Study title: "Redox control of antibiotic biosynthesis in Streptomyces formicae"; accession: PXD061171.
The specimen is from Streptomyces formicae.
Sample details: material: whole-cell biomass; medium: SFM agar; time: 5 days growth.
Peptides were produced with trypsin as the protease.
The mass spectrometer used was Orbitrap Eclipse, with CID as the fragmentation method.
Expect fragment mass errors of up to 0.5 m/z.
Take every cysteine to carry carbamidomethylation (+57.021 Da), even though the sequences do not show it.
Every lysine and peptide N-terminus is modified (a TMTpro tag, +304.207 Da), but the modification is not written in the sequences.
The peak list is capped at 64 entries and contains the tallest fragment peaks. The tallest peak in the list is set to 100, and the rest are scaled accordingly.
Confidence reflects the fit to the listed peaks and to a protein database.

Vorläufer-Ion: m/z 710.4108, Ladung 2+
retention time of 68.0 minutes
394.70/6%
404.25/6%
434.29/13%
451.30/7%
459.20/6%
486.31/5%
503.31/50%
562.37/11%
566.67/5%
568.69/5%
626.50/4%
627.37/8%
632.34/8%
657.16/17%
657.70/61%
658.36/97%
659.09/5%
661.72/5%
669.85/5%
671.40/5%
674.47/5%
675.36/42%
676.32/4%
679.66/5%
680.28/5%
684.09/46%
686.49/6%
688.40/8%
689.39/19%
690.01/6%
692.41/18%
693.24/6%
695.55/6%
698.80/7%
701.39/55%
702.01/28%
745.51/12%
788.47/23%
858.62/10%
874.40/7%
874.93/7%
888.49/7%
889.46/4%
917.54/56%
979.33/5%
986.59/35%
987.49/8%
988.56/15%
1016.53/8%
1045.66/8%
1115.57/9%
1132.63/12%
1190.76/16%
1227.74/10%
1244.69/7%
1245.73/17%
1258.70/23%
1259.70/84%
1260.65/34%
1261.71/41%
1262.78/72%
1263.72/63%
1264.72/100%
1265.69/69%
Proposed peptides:
1. EQLLEAGSLR (almost certain, 99%)
PTMs: only the fixed ones
Chemical formula: C55[13C]7H107N15[15N]2O20
Monoisotopic mass: 1418.8054 Da
Explained intensity: 37%
Cleavages seen: 9 of 9
Precursor neutral mass: 1418.807 Da
Order not shown by the fragments: none
Identified fragments:
434.29,b1
486.31,y5-NH3
503.31,y5
562.37,b2
632.34,y6
658.36,b3-NH3
675.36,b3
676.32,b3 M+1
701.39,p-H2O++
745.51,y7
788.47,b4
858.62,y8
917.54,b5
986.59,y9
987.49,y9 M+1
988.56,b6
1045.66,b7
1115.57,b8-NH3
1132.63,b8
1227.74,b9-H2O
1245.73,b9